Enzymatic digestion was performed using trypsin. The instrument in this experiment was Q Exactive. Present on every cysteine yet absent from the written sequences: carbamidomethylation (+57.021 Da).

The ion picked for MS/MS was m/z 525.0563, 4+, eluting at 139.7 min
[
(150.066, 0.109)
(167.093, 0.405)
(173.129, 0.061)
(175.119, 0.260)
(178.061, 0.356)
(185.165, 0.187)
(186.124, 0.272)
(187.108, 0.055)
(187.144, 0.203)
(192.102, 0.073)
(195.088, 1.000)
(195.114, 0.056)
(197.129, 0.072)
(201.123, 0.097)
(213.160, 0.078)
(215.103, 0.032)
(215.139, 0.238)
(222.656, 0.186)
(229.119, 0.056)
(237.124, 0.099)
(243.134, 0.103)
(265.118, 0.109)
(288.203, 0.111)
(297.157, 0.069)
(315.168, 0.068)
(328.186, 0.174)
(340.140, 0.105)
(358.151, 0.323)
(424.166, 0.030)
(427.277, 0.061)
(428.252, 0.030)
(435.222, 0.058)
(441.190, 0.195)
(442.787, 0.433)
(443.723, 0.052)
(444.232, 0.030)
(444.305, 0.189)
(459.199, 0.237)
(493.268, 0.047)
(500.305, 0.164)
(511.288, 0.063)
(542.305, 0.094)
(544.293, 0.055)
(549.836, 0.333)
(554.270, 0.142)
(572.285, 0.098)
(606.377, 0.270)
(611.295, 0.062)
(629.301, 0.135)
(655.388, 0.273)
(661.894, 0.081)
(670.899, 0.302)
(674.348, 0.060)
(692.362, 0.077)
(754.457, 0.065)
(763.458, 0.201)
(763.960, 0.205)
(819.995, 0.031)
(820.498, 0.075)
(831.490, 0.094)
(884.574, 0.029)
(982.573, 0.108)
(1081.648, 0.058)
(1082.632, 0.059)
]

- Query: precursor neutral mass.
  Mass (neutral) 2096.196 Da, computed as (m/z − 1.00728) × 4.

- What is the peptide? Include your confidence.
    GHYTIGKEIIEIALDRIR [0.99]

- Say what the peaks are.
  {"175.119": "y1", "288.203": "y2", "444.305": "y3", "222.656": "y3++", "549.836": "y9++", "606.377": "y10++", "670.899": "y11++", "763.458": "y13++", "819.995": "y14++", "195.088": "b2", "358.151": "b3", "459.199": "b4", "572.285": "b5", "629.301": "b6", "443.723": "b8++", "427.277": "y3-NH3", "542.305": "y4-NH3", "655.388": "y5-NH3", "661.894": "y11-H2O++", "754.457": "y13-H2O++", "340.140": "b3-H2O", "441.190": "b4-H2O", "554.270": "b5-H2O", "611.295": "b6-H2O", "167.093": "a2", "186.124": "internal-GK", "187.144": "internal-TI-CO", "197.129": "internal-TI-H2O", "201.123": "internal-LD-CO", "215.139": "internal-TI", "229.119": "internal-LD", "237.124": "internal-YT-CO", "243.134": "internal-EI", "265.118": "internal-YT", "297.157": "internal-GKE-H2O", "315.168": "internal-GKE", "428.252": "internal-IGKE", "435.222": "internal-YTIG", "763.960": "y13++ isotope"}

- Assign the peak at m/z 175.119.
  The ion observed at m/z 175.119 is y1. It represents the last residue (R), charge 1+.

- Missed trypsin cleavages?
  2 missed: after K7 and R16.

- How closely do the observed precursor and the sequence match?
  Calculation gives m/z 525.0508, hence an error of +10.4 ppm.